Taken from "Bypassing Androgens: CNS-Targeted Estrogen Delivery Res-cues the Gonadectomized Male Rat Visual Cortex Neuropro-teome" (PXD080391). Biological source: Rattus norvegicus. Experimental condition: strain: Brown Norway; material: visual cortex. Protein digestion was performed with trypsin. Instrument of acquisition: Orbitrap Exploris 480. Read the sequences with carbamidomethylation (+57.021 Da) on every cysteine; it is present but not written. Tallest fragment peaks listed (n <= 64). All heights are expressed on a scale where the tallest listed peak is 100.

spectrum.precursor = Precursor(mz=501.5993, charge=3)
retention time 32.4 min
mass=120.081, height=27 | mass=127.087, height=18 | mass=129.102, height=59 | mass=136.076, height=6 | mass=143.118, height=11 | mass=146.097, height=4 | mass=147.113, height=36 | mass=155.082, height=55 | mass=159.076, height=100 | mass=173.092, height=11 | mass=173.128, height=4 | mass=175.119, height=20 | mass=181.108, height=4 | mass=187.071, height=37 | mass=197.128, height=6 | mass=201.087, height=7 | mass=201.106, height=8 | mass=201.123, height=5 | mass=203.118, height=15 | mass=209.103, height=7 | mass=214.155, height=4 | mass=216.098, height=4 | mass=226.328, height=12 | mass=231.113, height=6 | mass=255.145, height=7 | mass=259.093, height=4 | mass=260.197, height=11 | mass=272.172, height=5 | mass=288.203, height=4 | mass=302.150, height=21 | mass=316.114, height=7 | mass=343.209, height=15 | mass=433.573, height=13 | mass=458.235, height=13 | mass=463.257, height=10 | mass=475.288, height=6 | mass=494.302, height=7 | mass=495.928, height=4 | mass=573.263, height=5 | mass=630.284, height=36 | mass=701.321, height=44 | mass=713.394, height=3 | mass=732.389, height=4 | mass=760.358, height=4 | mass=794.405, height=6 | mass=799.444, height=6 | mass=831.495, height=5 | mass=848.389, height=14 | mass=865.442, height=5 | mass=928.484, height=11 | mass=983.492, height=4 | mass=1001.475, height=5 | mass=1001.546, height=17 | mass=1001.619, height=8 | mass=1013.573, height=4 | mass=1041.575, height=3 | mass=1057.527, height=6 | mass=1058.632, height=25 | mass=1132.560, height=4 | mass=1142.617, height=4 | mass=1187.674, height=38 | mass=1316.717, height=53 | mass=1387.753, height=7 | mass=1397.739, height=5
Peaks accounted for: 147.113 y1 +K, 260.197 y2 +L, 475.288 y4 +SQ, 494.302 y8^2, 1058.632 y9 +A, 1187.674 y10 +E, 1316.717 y11 +E, 1387.753 y12 +A, 463.257 y12^3, 187.071 b2 +DA, 316.114 b3 +E, 129.102 y1-18, 159.076 a2, 495.928 prec-17^3
Best match: DAEEAKRVESQLK, 99%
PTMs: none
Formula: C62H107N19O24
Precursor error: +1.6 ppm
Protein: Aspartate aminotransferase, mitochondrial (Got2, P00507)
Observed mass: 1501.776 Da
Stretches of unproven order: K6-E9, S10-Q11